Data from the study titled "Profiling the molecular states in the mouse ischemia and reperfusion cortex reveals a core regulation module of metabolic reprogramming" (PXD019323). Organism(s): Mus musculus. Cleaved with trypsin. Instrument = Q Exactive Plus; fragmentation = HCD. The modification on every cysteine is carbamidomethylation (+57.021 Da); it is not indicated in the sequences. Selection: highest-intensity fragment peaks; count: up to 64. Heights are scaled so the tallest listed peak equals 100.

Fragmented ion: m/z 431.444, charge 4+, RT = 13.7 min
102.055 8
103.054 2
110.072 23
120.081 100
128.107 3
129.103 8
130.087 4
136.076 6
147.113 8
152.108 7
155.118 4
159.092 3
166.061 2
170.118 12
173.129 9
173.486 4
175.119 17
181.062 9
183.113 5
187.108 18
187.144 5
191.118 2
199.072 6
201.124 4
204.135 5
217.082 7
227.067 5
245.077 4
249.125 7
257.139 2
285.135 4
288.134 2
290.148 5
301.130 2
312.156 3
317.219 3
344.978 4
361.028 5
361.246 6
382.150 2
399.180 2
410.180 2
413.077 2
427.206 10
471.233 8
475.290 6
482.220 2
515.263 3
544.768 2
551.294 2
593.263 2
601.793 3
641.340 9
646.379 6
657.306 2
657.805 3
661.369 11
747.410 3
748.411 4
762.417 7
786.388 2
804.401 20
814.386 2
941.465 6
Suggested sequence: FEDENFHYK[+86.0368]HDR (highly likely, 90%)
Molecular formula: C77H103N21O25
Residues the ladder does not order: F1-E4
Fragment ions:
m/z 102.055: E immonium
m/z 110.072: H immonium
m/z 120.081: F immonium
m/z 136.076: Y immonium
m/z 175.119: y1
m/z 217.082: int. ED-CO
m/z 227.067: int. ED-H2O
m/z 245.077: int. ED
m/z 249.125: a2
m/z 257.139: int. FH-CO
m/z 285.135: int. FH
m/z 290.148: y2
m/z 301.130: int. HY
m/z 399.180: int. NFH
m/z 410.180: y3-NH3
m/z 427.206: y3
m/z 471.233: y6(2+)
m/z 515.263: int. HYK[+86.0368]
m/z 544.768: y7(2+)
m/z 601.793: y8(2+)
m/z 641.340: y4
m/z 657.306: y9-H2O(2+)
m/z 657.805: y9-NH3(2+)
m/z 786.388: y5-H2O
m/z 804.401: y5
m/z 941.465: y6